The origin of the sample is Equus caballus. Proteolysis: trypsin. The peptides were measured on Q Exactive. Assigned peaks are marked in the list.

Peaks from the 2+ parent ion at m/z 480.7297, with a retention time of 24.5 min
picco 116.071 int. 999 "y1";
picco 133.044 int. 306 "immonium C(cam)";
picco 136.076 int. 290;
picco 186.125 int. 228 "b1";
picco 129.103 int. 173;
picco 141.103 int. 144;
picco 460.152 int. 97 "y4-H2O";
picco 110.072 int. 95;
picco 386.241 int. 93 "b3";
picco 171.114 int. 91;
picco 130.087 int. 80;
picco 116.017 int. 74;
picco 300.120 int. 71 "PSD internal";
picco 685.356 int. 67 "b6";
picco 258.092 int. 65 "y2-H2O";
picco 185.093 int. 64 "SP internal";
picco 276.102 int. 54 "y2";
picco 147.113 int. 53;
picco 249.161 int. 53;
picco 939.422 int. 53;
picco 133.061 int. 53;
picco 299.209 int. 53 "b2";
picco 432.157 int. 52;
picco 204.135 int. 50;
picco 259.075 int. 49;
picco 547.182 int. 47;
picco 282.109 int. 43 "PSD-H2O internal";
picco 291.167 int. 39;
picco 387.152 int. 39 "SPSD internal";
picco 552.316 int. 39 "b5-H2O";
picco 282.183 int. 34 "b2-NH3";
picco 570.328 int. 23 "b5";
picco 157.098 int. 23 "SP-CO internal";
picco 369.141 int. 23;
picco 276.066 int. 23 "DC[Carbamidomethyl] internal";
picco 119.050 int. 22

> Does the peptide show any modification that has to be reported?
Yes. On the peptide: carbamidomethylation on the N-terminus and carbamidomethylation on C7.

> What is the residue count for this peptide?
8 residues in total.

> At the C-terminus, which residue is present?
That is proline (P).

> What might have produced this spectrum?
  [Carbamidomethyl]-KLSPSDC[Carbamidomethyl]P, probability 0.90